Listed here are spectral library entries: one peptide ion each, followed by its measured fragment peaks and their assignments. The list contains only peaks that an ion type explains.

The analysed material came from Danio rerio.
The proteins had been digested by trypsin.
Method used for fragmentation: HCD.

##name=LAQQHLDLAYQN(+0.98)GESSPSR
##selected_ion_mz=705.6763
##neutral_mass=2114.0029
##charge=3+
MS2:
157.134; 6 a2
175.119; 7 y1
185.129; 6 b2
292.130; 9 int. YQ
342.178; 10 y3-NH3
359.205; 17 y3
366.178; 4 int. HLD
403.712; 10 b7^2+
446.238; 12 y4
460.255; 5 b8^2+
472.708; 20 y9-H2O^2+
533.269; 35 y5
550.308; 8 a5
578.306; 12 b5
662.312; 11 y6
663.394; 4 a6
691.391; 10 b6
719.333; 36 y7
806.417; 38 b7
816.348; 7 y8-H2O
817.337; 10 y8-NH3
834.360; 100 y8
891.507; 5 a8
919.502; 27 b8
944.409; 7 y9-H2O
945.395; 31 y9-NH3
962.421; 35 y9
962.543; 4 a9
990.539; 58 b9
1125.483; 10 y10
1153.604; 11 b10
$$$$
Confidence: 99%